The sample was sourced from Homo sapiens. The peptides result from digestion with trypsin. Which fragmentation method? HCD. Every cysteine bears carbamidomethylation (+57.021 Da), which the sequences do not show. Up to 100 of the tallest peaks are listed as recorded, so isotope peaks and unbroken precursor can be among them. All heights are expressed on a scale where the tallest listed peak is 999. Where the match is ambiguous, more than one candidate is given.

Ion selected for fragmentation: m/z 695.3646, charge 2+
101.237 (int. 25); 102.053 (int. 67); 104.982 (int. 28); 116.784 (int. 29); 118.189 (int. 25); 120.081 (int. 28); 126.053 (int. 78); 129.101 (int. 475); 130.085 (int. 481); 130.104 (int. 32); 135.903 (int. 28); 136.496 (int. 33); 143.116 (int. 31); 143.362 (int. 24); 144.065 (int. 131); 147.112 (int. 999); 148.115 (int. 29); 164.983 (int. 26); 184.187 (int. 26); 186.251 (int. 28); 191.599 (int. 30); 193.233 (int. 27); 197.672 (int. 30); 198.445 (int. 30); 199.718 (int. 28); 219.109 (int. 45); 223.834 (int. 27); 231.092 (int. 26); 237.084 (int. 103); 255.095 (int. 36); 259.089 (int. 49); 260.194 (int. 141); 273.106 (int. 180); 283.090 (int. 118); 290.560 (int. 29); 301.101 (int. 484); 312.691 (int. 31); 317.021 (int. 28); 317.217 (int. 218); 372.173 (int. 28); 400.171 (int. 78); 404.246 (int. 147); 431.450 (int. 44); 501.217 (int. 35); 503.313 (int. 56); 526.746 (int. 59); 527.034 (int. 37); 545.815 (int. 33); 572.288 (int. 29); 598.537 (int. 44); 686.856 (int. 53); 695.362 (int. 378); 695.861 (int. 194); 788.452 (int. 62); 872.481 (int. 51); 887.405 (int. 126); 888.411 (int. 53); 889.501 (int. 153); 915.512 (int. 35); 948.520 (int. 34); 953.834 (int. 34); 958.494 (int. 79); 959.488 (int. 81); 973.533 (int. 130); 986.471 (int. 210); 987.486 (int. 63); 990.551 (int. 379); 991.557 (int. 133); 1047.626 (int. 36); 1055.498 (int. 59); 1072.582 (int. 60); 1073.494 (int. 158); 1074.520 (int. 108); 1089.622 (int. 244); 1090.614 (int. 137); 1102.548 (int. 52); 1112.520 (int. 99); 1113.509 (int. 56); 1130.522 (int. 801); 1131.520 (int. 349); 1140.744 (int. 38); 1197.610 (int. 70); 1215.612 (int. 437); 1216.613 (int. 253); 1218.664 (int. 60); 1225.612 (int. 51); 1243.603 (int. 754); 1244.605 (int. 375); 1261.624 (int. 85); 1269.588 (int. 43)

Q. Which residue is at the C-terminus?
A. Lysine (K).

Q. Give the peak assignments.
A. {"147.112": "y1 +K", "260.194": "y2 +I", "317.217": "y3 +G", "404.246": "y4 +S", "503.313": "y5 +V", "788.452": "y7 +RE", "889.501": "y8 +T", "990.551": "y9 +T", "1089.622": "y10 +V", "1218.664": "y11 +E", "301.101": "b2 +(ac)-EE", "400.171": "b3 +V", "501.217": "b4 +T", "887.405": "b7 +TRE", "986.471": "b8 +V", "1073.494": "b9 +S", "1130.522": "b10 +G", "1243.603": "b11 +I", "129.101": "y1-18", "130.085": "y1-17", "872.481": "y8-17", "973.533": "y9-17", "1072.582": "y10-17", "283.090": "b2-18", "1055.498": "b9-18", "1112.520": "b10-18", "1113.509": "b10-17", "1225.612": "b11-18", "144.065": "a1", "273.106": "a2", "372.173": "a3", "1215.612": "a11", "686.856": "parent-17^2", "695.362": "parent^2", "102.053": "immonium E", "130.104": "y1-18 M+1", "148.115": "y1 M+1", "695.861": "parent^2 M+1", "888.411": "b7 M+1", "991.557": "y9 M+1", "1131.520": "b10 M+1", "1216.613": "a11 M+1", "1244.605": "b11 M+1"}

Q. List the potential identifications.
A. (ac)-EEVTTREVSGIK - 99%